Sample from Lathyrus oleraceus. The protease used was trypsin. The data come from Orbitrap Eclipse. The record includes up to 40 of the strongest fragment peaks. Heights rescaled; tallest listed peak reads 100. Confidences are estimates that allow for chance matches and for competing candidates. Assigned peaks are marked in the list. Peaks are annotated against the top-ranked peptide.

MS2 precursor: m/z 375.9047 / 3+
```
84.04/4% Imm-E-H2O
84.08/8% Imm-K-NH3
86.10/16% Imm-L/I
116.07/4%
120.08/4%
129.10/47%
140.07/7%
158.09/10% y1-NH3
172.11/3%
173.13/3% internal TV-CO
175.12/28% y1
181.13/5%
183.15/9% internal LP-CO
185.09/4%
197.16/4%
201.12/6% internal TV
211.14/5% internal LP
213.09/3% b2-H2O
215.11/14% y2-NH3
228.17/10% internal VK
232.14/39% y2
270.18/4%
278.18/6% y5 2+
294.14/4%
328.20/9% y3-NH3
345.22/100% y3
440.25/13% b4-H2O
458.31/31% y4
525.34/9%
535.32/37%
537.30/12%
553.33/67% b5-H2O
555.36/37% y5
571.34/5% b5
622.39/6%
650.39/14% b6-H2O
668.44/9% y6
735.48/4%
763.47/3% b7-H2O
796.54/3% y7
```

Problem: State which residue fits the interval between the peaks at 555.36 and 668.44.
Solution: Observed difference: 113.08. Matching residue: leucine or isoleucine (L/I). Residue mass: 113.08.

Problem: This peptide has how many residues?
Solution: It contains 10 residues.

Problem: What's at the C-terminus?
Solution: R, arginine.

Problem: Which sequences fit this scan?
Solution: ETVKLPLLGR
Confidence: 0.99

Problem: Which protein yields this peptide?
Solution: NTF2-like domain-containing protein (KIW84_064664, A0A9D4WEY6, Pisum sativum), residues 169 to 178.

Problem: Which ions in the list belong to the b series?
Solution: b5.